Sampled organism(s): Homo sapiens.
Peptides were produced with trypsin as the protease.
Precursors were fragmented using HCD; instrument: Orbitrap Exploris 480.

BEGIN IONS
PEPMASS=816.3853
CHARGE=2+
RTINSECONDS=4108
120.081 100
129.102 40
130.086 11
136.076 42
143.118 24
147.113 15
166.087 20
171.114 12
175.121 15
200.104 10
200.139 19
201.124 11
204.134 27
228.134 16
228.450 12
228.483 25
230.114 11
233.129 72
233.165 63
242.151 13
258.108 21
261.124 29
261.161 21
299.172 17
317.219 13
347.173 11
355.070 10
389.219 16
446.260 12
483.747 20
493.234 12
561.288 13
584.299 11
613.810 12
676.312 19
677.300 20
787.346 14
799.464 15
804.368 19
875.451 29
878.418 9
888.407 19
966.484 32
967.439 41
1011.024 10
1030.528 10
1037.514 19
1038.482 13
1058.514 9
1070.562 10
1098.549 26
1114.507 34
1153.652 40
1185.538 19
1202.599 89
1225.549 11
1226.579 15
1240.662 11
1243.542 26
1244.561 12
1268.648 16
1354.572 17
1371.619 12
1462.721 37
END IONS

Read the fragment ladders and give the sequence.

The precursor has m/z 816.3853 and charge 2+, which gives a neutral mass of 1630.756 Da.

y ladder, starting at 19.018 for water plus a proton, read from the C-terminus:
y1 147.113: +128.095 = K
y2 204.134: +57.021 = G
y3 317.219: +113.085 = L/I
y4 446.260: +129.041 = E
y5 561.288: +115.028 = D
y6 676.312: +115.024 = D
y7 804.368: +128.056 = Q
y8 967.439: +163.071 = Y
y9 1114.507: +147.068 = F
y10 1243.542: +129.035 = E
y11 1371.619: +128.077 = Q
The gap from the last y ion to the whole peptide (MH+) is 260.14, which corresponds to a gap (could be F + L/I, in either order)

Beginning at a proton (1.007), read the b ions from the N-terminus:
b2 261.161: +260.154 = a gap (could be F + L/I, in either order)
b3 389.219: +128.058 = Q

These steps get as far as (260.154 Da)QEFYQDDELGK, leaving the gaps open. L stands for leucine or isoleucine, which have the same mass.

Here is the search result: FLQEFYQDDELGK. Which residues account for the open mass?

FL accounts for the 260.154 gap (calc. 260.152).
Its calculated mass is 1630.752 Da, and the precursor gives 1630.756.

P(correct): 99%
Assignments: 120.081 (immonium F) | 233.165 (a2) | 136.076 (immonium Y) | 967.439 (y8) | 129.102 (y1-H2O) | 1114.507 (y9) | 204.134 (y2) | 1243.542 (y10) | 261.161 (b2) | 677.300 (y11-H2O^2) | 804.368 (y7) | 676.312 (y6) | 1354.572 (y11-NH3) | 389.219 (b3) | 147.113 (y1) | 787.346 (y7-NH3) | 561.288 (y5) | 317.219 (y3) | 446.260 (y4) | 1371.619 (y11) | 1225.549 (y10-H2O) | 130.086 (y1-NH3)